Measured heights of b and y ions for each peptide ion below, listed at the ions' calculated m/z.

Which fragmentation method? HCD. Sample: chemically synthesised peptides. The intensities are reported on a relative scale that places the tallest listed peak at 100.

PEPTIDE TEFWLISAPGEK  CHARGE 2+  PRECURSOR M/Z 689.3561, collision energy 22
231.098 71 b2
276.155 1 y2
378.166 54 b3
430.230 44 y4
500.777 3 y9 2+
501.267 35 y5
564.245 32 b4
574.311 37 y10 2+
588.299 92 y6
638.832 1 y11 2+
677.329 40 b5
701.383 100 y7
790.413 20 b6
814.467 78 y8
877.445 8 b7
948.483 3 b8
1000.546 44 y9
1045.535 1 b9
1147.615 37 y10
1231.599 1 b11

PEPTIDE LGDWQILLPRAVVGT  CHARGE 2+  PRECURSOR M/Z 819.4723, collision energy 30
120.066 2 y1
171.113 2 b2
177.087 3 y2
276.155 2 y3
286.140 19 b3
472.219 12 b4
596.846 1 b10 2+
600.278 28 b5
602.362 4 y6
632.364 4 b11 2+
681.898 2 b12 2+
699.415 100 y7
713.362 26 b6
731.432 1 b13 2+
812.499 53 y8
826.446 15 b7
925.583 90 y9
939.530 5 b8
1038.667 52 y10
1166.726 22 y11
1192.684 1 b10
1263.721 2 b11
1352.805 2 y12
1362.789 5 b12
1461.858 1 b13
1518.879 1 b14
1524.853 1 y14

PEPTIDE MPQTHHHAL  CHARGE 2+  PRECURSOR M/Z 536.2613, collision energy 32
132.102 3 y1
203.139 6 y2
229.101 5 b2
340.198 24 y3
357.159 9 b3
422.215 3 y7 2+
435.195 22 b7 2+
458.207 3 b4
470.741 100 y8 2+
477.257 23 y4
595.266 5 b5
614.316 11 y5
715.363 23 y6
732.325 15 b6
843.422 14 y7
869.384 3 b7
940.475 32 y8

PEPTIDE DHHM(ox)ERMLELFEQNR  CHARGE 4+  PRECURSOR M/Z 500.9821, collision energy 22
175.119 6 y1
253.093 2 b2
273.635 2 y4 2+
289.162 7 y2
347.169 16 y5 2+
399.171 6 b9 3+
417.220 33 y3
436.866 10 b10 3+
528.903 4 b12 3+
546.263 44 y4
598.253 55 b9 2+
654.795 100 b10 2+
693.331 11 y5
728.329 16 b11 2+
792.850 3 b12 2+

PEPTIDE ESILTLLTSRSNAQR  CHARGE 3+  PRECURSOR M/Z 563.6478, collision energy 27
175.119 1 y1
217.082 5 b2
303.178 1 y2
330.166 4 b3
366.199 1 y6 2+
374.215 1 y3
409.715 4 y7 2+
443.250 1 b4
460.239 18 y8 2+
488.258 1 y4
516.781 32 y9 2+
544.298 1 b5
573.323 48 y10 2+
575.290 1 y5
601.343 1 b11 2+
623.847 100 y11 2+
657.382 1 b6
658.364 1 b12 2+
680.389 52 y12 2+
736.931 13 y13 2+
780.447 3 y14 2+

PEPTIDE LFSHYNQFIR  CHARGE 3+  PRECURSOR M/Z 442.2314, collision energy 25
175.119 7 y1
261.160 8 b2
288.203 11 y2
381.682 2 b6 2+
435.271 19 y3
485.251 1 b4
489.251 41 y7 2+
532.767 81 y8 2+
563.330 6 y4
606.301 100 y9 2+
677.373 14 y5
762.357 3 b6
840.436 30 y6
890.416 3 b7
977.495 3 y7
1037.484 1 b8

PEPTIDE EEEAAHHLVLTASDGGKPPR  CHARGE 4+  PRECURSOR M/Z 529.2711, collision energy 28
175.119 9 y1
259.092 28 b2
306.185 53 y6 2+
369.224 59 y3
407.214 7 y8 2+
442.733 20 y9 2+
459.209 6 b8 2+
483.272 25 y14 3+
493.257 73 y10 2+
508.743 10 b9 2+
549.799 100 y11 2+
552.637 46 y16 3+
576.316 56 y17 3+
599.333 30 y12 2+
619.331 66 y18 3+
655.875 18 y13 2+
662.345 13 y19 3+
813.421 12 y8

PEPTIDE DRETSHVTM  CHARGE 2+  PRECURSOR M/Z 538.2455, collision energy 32
150.058 7 y1
251.106 26 y2
363.662 100 b6 2+
413.196 27 b7 2+
463.720 25 b8 2+
589.258 30 b5
726.317 75 b6
825.385 15 b7

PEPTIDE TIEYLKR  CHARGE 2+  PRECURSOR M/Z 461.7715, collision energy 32
175.119 23 y1
215.139 34 b2
303.214 3 y2
344.182 3 b3
354.706 3 y5 2+
411.248 8 y6 2+
416.298 7 y3
579.361 26 y4
708.404 100 y5
821.488 4 y6